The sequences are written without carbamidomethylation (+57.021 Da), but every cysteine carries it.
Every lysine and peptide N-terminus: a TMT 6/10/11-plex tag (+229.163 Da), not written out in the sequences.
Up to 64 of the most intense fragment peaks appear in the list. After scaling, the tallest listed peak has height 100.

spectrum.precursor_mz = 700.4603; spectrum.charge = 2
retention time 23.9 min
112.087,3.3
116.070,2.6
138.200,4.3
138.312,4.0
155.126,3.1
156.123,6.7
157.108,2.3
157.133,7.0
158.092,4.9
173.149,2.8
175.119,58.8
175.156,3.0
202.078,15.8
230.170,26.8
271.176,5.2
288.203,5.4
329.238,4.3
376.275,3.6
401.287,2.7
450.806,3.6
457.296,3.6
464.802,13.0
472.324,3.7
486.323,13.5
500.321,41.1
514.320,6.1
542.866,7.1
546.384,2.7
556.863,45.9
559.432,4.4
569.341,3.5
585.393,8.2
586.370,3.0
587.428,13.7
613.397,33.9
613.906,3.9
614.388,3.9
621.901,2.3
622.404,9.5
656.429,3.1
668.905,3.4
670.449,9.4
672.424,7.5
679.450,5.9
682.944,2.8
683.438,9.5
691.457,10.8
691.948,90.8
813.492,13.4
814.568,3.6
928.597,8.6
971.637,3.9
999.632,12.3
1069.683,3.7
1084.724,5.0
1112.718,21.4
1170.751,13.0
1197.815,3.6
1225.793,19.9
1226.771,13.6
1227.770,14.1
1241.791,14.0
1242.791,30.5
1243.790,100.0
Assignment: KINNALLR - almost certain, 98%
Modifications: only the fixed ones | Bond coverage: 6 of 7 | Observed mass: 1398.906 Da
Assignments: parent-NH3^2 at 691.948 | y1 at 175.119 | b6^2 at 556.863 | b5^2 at 500.321 | cleaved tag at 230.170 | b6 at 1112.718 | b7 at 1225.793 | b1 at 587.428 | y7 at 813.492 | b4^2 at 464.802 | b5 at 999.632 | parent-H2O^2 at 691.457 | b4 at 928.597 | y2 at 288.203 | y2-NH3 at 271.176 | a6 at 1084.724 | y1-NH3 at 158.092 | a1 at 559.432 | a5 at 971.637 | y4 at 472.324 | a7 at 1197.815 | y5-NH3 at 569.341 | imm(R-NH3) at 112.087 | y5 at 586.370 | y3 at 401.287 | y1-H2O at 157.108

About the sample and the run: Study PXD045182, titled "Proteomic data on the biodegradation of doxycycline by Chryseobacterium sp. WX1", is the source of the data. Species of origin: Chryseobacterium sp. P567. Sample details: strain: WX1; material: cells; time: 24 h; medium: doxycycline degradation medium. Enzyme used for proteolysis: trypsin. Fragmentation was carried out by HCD, with Orbitrap Exploris 480 as the instrument.